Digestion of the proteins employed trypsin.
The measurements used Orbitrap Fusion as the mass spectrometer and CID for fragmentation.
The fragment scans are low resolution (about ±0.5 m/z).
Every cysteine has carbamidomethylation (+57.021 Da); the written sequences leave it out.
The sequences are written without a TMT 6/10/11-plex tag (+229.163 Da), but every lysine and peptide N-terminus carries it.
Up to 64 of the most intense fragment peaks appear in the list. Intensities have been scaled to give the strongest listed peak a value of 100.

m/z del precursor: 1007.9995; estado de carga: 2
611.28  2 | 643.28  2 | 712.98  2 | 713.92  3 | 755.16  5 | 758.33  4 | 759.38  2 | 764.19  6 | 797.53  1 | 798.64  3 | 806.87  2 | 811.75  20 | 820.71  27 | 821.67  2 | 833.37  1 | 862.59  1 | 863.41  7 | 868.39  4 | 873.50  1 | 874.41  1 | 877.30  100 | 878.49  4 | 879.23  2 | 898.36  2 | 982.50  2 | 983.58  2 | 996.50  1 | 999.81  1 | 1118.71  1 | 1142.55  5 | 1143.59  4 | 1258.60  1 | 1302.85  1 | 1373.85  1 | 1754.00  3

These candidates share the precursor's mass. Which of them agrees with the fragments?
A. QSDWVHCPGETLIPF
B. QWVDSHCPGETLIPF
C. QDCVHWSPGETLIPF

Answer: B, QWVDSHCPGETLIPF.

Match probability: 99%
Peak annotations: [(643.28, "b_3"), (1142.55, "b_7"), (877.30, "b_13^2+"), (811.75, "b_12-H2O^2+ or b_12-NH3^2+"), (820.71, "b_12^2+ or y_14-H2O^2+"), (1143.59, "b_7 M+1")]